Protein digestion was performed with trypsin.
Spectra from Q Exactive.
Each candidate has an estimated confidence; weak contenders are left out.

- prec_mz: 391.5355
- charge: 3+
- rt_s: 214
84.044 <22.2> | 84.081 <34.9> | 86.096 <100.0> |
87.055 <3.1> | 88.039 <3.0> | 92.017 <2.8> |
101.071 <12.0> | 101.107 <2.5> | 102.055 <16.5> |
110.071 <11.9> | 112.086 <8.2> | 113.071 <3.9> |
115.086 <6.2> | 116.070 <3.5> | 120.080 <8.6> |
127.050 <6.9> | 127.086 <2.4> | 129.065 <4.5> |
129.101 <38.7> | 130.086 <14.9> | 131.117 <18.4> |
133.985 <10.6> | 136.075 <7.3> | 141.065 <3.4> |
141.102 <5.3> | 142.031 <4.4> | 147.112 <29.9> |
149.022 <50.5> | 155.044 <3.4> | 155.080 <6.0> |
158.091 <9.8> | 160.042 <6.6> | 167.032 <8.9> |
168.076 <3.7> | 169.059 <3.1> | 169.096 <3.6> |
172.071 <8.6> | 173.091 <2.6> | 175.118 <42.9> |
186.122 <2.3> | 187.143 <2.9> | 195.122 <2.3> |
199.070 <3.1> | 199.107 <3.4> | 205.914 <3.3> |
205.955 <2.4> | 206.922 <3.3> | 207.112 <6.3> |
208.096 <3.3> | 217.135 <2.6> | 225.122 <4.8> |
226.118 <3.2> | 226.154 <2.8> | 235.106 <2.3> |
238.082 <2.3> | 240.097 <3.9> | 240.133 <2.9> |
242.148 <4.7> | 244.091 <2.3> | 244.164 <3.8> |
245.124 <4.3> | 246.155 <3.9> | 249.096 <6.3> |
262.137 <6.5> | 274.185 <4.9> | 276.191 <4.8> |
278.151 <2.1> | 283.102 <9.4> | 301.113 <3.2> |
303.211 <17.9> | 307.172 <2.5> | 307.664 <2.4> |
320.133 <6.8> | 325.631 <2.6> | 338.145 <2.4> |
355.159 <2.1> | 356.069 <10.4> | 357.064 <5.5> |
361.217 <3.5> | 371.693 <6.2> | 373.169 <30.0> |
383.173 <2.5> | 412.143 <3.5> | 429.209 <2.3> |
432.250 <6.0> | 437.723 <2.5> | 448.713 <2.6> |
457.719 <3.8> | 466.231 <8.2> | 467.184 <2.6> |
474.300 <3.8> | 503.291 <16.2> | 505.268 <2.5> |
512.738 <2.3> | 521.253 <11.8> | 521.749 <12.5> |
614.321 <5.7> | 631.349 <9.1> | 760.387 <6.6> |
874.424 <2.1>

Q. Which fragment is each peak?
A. 175.118 -> y(1) +R; 303.211 -> y(2) +K; 432.250 -> y(3) +E; 503.291 -> y(4) +A; 631.349 -> y(5) +Q; 760.387 -> y(6) +E; 874.424 -> y(7) +N; 437.723 -> y(7)++; 466.231 -> y(8)++ +G; 242.148 -> b(2) +LQ; 158.091 -> y(1)-NH3; 614.321 -> y(5)-NH3; 307.172 -> y(5)-H2O++; 307.664 -> y(5)-NH3++; 371.693 -> y(6)-H2O++; 429.209 -> y(7)-NH3++; 457.719 -> y(8)-NH3++; 521.253 -> y(9)-H2O++; 521.749 -> y(9)-NH3++; 225.122 -> b(2)-NH3; 283.102 -> int GNE-H2O; 301.113 -> int GNE; 84.044 -> immonium E-H2O; 84.081 -> immonium K-NH3; 86.096 -> immonium L/I; 87.055 -> immonium N; 101.071 -> immonium Q; 101.107 -> immonium K; 102.055 -> immonium E; 112.086 -> immonium R-NH3

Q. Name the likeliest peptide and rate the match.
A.
  LQGNEQAEKR, 99%